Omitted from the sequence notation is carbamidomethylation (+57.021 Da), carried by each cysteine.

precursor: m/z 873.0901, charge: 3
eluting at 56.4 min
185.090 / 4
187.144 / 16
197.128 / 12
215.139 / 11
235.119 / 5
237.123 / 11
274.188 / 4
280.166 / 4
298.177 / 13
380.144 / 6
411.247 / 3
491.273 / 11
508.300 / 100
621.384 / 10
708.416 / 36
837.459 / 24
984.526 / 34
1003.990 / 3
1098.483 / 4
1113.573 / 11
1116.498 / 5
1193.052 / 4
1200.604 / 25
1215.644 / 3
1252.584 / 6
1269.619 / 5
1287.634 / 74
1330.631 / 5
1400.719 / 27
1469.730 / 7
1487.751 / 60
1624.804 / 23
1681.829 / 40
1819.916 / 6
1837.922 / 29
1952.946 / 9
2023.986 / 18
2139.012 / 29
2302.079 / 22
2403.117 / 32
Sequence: ITTYDADGVGHSISSEFESIPHVR
Confidence: very high
Modifications: none; Chemical formula: C114H173N31O40; Matched intensity: 96%; Bond coverage: 21 of 23; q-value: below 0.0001; Protein: DNA-directed RNA polymerase subunit alpha (rpoA, A0A0B7GX48); Residues: 65-88; Observed mass: 2616.248 Da
Identified fragments: {"187.144": "a2", "197.128": "b2-18", "215.139": "b2", "235.119": "internal PH", "274.188": "y2", "298.177": "b3-18", "380.144": "internal TYD", "411.247": "y3", "491.273": "y4-17", "508.300": "y4", "621.384": "y5", "708.416": "y6", "837.459": "y7", "984.526": "y8", "1003.990": "y19-17(2+)", "1113.573": "y9", "1193.052": "y22-18(2+)", "1200.604": "y10", "1252.584": "y23(2+)", "1269.619": "y11-18", "1287.634": "y11", "1330.631": "b13", "1400.719": "y12", "1469.730": "y13-18", "1487.751": "y13", "1624.804": "y14", "1681.829": "y15", "1819.916": "y17-18", "1837.922": "y17", "1952.946": "y18", "2023.986": "y19", "2139.012": "y20", "2302.079": "y21", "2403.117": "y22"}

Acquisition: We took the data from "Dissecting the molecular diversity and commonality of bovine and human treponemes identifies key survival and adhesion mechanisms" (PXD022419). Sample conditions: organism: Treponema phagedenis; material: cell pellet. Digestion protease: trypsin. Instrument: Q Exactive.